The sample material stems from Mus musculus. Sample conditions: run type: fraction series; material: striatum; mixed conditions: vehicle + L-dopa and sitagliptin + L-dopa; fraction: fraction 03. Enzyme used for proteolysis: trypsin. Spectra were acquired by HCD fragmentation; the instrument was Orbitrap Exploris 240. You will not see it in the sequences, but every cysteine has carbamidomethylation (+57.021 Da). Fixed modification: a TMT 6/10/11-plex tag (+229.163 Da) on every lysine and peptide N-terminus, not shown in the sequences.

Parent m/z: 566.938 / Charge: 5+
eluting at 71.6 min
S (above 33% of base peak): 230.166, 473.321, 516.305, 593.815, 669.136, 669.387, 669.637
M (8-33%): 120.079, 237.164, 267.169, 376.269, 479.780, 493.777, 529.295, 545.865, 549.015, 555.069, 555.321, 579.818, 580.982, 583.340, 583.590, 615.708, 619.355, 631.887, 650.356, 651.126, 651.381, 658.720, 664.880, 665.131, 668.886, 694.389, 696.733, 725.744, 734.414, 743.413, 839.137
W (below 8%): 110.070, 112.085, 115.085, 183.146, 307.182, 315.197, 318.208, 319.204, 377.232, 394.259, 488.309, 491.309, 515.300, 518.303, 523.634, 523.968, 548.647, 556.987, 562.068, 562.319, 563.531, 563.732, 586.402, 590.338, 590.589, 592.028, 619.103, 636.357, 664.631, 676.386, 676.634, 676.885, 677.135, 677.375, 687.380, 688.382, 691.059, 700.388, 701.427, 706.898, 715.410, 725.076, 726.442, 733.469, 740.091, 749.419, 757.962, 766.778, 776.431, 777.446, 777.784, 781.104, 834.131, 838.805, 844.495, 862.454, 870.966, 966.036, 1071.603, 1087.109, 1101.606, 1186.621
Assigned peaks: y2 = 473.321, b8^2+ = 593.815, b2-NH3 = 516.305, cleaved tag = 230.166, b13^3+ = 580.982, y14^3+ = 696.733, b9^2+ = 650.356, y5^2+ = 545.865, Imm-F = 120.079, y10^3+ = 549.015, y7^2+ = 631.887, y12^3+ = 615.708, y1 = 376.269, b2^2+ = 267.169, b6^2+ = 493.777, y13^3+ = 658.720, y2^2+ = 237.164, b7^2+ = 529.295, y16^3+ = 766.778, b1 = 377.232, b8 = 1186.621, y3 = 586.402, b3-NH3^2+ = 307.182, b13^2+ = 870.966, b10^2+ = 706.898, b4-NH3 = 726.442, y8-NH3^2+ = 701.427, b13-NH3^2+ = 862.454, Imm-R-NH3 = 112.085, y9-NH3^2+ = 757.962, b11-NH3^2+ = 776.431, b11^3+ M+1 = 523.968, y11^3+ = 592.028, int GDKF = 677.375, y4 = 733.469, b11^3+ = 523.634, parent-NH3^5+ M+1 = 563.732, parent-NH3^5+ = 563.531
Rank 1: FRPLNEAEILRGDKFIPK
Confidence in the match: 0.99
PTMs: only the fixed ones
Calculated monoisotopic mass: 2829.6838 Da
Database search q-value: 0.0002
Order not fixed by the main ion series: P3-L4, G12-D13